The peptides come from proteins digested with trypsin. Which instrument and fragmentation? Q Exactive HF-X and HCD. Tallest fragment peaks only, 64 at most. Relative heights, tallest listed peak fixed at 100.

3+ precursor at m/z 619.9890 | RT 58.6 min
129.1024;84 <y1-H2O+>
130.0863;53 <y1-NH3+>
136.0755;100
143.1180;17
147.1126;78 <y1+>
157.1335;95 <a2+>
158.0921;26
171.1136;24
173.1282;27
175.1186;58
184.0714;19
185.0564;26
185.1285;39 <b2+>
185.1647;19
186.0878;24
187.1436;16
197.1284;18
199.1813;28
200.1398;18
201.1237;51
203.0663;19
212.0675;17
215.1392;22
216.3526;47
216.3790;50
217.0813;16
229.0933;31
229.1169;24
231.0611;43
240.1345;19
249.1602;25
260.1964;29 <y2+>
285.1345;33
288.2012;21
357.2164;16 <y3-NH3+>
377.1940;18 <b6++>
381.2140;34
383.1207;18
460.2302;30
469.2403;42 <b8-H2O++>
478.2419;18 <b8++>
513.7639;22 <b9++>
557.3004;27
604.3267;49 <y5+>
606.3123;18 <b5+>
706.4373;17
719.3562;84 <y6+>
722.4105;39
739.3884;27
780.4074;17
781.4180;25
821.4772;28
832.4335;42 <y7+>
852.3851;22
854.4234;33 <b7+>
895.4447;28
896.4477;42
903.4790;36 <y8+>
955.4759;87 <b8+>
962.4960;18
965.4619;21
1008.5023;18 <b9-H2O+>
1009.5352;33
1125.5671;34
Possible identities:
1. ALFHHFTTAIDTENIK	very high
Intensity explained: 40%
Backbone bonds with an ion: 10 of 15
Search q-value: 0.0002
Order not fixed by the main ion series: A1-L2, F3-H5, T12-N14